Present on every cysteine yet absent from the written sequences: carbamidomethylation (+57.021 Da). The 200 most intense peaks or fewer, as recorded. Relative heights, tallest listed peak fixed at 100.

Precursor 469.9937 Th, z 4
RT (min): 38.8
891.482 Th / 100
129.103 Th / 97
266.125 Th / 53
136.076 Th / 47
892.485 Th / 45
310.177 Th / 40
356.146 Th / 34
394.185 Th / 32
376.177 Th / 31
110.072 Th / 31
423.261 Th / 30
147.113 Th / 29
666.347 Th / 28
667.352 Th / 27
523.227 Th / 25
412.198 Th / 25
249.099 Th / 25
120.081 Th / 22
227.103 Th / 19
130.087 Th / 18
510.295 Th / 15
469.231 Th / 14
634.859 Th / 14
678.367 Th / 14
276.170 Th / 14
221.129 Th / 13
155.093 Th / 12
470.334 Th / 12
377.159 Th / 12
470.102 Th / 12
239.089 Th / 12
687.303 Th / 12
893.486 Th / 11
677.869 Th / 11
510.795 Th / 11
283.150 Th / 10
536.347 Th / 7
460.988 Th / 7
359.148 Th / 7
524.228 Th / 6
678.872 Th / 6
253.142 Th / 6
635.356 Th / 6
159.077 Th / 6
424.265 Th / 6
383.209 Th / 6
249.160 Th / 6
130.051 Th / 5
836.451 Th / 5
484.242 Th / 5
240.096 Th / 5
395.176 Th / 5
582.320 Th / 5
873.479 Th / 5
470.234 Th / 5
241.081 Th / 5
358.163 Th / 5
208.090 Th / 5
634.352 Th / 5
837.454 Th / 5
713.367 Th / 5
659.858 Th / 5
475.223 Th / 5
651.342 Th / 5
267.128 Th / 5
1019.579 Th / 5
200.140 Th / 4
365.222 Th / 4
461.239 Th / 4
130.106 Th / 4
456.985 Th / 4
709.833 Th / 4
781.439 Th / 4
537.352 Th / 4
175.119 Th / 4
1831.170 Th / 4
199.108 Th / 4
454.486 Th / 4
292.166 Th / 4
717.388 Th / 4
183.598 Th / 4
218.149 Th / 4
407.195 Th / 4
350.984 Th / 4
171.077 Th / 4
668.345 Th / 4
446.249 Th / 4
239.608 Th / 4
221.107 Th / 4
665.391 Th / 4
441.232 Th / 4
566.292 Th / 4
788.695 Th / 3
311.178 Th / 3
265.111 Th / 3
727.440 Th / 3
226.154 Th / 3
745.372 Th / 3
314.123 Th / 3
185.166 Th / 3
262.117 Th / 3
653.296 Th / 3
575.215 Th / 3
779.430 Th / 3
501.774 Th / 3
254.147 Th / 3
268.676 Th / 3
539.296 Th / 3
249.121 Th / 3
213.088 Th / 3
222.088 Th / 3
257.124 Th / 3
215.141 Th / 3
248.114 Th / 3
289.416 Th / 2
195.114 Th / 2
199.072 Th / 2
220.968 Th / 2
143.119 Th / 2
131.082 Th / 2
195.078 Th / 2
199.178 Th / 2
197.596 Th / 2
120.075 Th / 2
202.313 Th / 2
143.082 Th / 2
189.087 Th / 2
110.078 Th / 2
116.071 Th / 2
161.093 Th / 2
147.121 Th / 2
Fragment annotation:
* 110.07 = immonium H
* 120.08 = immonium F
* 129.10 = y1-H2O
* 130.09 = y1-NH3
* 130.11 = y1-H2O isotope
* 136.08 = immonium Y
* 147.11 = y1
* 161.09 = int. ST-CO
* 171.08 = int. ST-H2O
* 189.09 = int. ST
* 197.60 = b3^2+
* 199.11 = int. PE-CO
* 226.15 = int. KP
* 227.10 = int. PE
* 248.11 = b2-H2O
* 249.10 = b2-NH3
* 257.12 = int. QQ
* 262.12 = b4^2+
* 266.13 = b2
* 267.13 = b2 isotope
* 268.68 = y4^2+
* 276.17 = int. FK
* 292.17 = y2-H2O
* 310.18 = y2
* 311.18 = y2 isotope
* 356.15 = int. PEE
* 376.18 = b3-H2O
* 377.16 = b3-NH3
* 394.19 = b3
* 423.26 = y3
* 424.27 = y3 isotope
* 446.25 = y7^2+
* 469.23 = int. PEEI
* 470.23 = int. PEEI isotope
* 484.24 = int. KPEE
* 510.30 = y8^2+
* 510.80 = y8^2+ isotope
* 523.23 = b4
* 524.23 = b4 isotope
* 536.35 = y4
* 537.35 = y4 isotope
* 634.35 = y10^2+
* 665.39 = y5
* 677.87 = y11^2+
* 678.37 = y11^2+ isotope
* 678.87 = y11^2+ 2nd isotope
* 873.48 = y7-H2O
* 891.48 = y7
* 892.49 = y7 isotope
* 893.49 = y7 2nd isotope
* 1019.58 = y8
Rank 1: HQQQ[+0.9840]STFKPEEILYK [good, 90%]; else HQQ[+0.9840]QSTFKPEEILYK [speculative, 10%]
The doubt is over which residue is modified.
Mods: deamidation on Q4; Mass error: +4.8 ppm; Share of listed intensity explained: 67%; Backbone bonds with an ion: 11 of 14; From protein: SET domain-containing protein 9 (SETD9, Q8NE22); Neutral mass: 1875.946 Da; Residues the ladder does not order: H1-Q2, T6-F7, P9-E10

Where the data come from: Sample: Homo sapiens. Proteins were proteolysed with trypsin. Method used for fragmentation: HCD.